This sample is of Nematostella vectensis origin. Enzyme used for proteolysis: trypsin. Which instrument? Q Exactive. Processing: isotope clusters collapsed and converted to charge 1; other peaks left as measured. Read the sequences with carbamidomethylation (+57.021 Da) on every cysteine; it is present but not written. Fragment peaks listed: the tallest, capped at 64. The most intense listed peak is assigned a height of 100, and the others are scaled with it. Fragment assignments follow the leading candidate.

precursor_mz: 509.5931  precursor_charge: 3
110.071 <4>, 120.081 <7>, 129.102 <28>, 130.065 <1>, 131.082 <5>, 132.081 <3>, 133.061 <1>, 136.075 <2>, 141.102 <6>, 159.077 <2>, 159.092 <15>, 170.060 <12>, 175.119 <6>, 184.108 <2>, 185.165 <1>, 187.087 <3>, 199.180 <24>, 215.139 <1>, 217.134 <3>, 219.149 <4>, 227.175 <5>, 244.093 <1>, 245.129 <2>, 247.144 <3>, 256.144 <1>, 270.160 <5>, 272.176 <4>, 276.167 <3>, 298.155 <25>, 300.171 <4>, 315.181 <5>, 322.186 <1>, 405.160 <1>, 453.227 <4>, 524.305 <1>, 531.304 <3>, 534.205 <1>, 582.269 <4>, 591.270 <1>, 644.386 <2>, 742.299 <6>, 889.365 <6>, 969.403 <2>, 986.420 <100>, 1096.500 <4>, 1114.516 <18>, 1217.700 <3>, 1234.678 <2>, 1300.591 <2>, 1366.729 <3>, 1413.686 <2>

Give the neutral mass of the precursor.
Neutral mass = 3 × (m/z − 1.00728) = 1525.757 Da.

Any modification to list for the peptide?
No, there is none to report.

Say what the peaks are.
y1 +R 175.119
y2 +F 322.186
y3 +M 453.227
y4 +E 582.269
y5 +C 742.299
y6 +F 889.365
y7 +P 986.420
y8 +K 1114.516
y9 +W 1300.591
y10 +L 1413.686
b2 +IL 227.175
y7-NH3 969.403
y8-H2O 1096.500
a2 199.180
internal-PF-CO 217.134
internal-PF 245.129
internal-LW-CO 272.176
internal-LW 300.171
internal-WK 315.181
internal-PFC 405.160
internal-PFCE 534.205
F immonium 120.081
W immonium 159.092

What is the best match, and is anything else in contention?
ILWKPFCEMFR (confidence 0.99)

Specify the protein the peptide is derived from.
Polysaccharide biosynthesis domain-containing protein (NEMVEDRAFT_v1g36078, A7RIJ4), residues 65 to 75.

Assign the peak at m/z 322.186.
m/z 322.186 is due to y2, that is, the last 2 residues (FR), charge 1+.